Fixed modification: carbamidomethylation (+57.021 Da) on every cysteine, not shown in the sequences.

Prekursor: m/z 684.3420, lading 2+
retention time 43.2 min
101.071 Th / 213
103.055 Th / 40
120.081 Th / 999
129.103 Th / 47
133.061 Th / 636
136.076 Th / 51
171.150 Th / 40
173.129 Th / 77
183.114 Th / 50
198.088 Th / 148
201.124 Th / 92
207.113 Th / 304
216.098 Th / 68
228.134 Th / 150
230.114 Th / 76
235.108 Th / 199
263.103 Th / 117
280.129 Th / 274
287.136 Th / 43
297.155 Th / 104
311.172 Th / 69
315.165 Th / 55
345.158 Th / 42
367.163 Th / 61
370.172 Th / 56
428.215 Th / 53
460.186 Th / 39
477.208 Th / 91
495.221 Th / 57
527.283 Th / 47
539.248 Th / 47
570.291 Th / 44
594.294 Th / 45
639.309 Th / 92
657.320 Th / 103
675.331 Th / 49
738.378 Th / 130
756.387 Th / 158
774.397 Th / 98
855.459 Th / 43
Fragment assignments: y1+ at 133.061, y2+ at 280.129, y3+ at 367.163, y4+ at 495.221, y5+ at 594.294, b2+ at 201.124, b7+ at 675.331, b8+ at 774.397, y2-NH3+ at 263.103, y4-H2O+ at 477.208, b2-H2O+ at 183.114, b3-H2O+ at 311.172, b6-H2O+ at 570.291, b7-H2O+ at 657.320, b8-H2O+ at 756.387, b9-H2O+ at 855.459, a2+ at 173.129, internal QS-H2O at 198.088, internal SF-CO at 207.113, internal QS at 216.098, internal VQ at 228.134, internal TQ at 230.114, internal SF at 235.108, internal TQG at 287.136, internal VQS-H2O at 297.155, internal VQS at 315.165, imm. Q at 101.071, imm. F at 120.081
Best candidate: VTQGTTSVVQSFN
Estimated probability: 0.99
Formula: C58H94N16O22
Calculated monoisotopic mass: 1366.6729 Da
Mass error: -2.5 ppm
Explained intensity: 87%
Cleavages seen: 7 of 12
Residues the ladder does not order: V1-T2, Q3-S7

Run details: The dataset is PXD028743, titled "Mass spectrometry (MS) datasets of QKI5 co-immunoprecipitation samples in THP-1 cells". The sample is from Homo sapiens. The protein sample was treated with trypsin for digestion. Acquisition details: instrument Q Exactive, fragmentation HCD.